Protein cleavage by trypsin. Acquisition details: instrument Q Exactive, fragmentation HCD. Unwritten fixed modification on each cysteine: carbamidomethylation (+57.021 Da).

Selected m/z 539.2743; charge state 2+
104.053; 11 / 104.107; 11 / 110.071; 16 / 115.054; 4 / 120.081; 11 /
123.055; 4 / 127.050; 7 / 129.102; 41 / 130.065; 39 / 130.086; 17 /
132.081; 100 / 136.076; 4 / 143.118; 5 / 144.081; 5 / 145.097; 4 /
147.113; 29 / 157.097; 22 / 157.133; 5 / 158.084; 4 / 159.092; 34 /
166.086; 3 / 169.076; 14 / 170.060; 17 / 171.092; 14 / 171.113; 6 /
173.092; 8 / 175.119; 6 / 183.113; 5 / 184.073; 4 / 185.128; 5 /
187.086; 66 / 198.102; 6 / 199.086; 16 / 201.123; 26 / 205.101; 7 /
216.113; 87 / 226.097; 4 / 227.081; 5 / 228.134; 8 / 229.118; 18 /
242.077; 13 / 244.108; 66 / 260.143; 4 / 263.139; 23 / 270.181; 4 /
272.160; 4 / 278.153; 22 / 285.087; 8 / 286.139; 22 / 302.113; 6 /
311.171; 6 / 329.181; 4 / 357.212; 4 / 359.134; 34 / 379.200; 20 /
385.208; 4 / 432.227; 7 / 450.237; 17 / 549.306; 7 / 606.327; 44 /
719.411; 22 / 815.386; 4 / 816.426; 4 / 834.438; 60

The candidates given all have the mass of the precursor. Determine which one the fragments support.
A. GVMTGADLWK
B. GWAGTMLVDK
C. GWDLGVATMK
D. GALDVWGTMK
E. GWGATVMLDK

The peptide is GWDLGVATMK (C). Totals of matched b and y ions: 2 for A, 3 for B, 10 for C, 3 for D and 3 for E.

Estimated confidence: 99%
Peaks accounted for: [(216.113, "a2"), (244.108, "b2"), (834.438, "y8"), (606.327, "y6"), (129.102, "y1-H2O"), (359.134, "b3"), (159.092, "Imm-W"), (147.113, "y1"), (201.123, "internal DL-CO"), (286.139, "internal DLG"), (157.097, "internal GV"), (278.153, "y2"), (719.411, "y7"), (379.200, "y3"), (229.118, "internal DL"), (450.237, "y4"), (130.086, "y1-NH3"), (104.053, "Imm-M"), (228.134, "internal GVA"), (173.092, "internal AT"), (432.227, "y4-H2O"), (549.306, "y5"), (302.113, "internal WD"), (171.113, "internal LG"), (143.118, "internal LG-CO"), (329.181, "internal GVAT"), (385.208, "internal DLGV"), (816.426, "y8-H2O"), (145.097, "internal AT-CO"), (226.097, "b2-H2O"), (270.181, "internal LGV"), (272.160, "internal VAT"), (260.143, "y2-H2O")]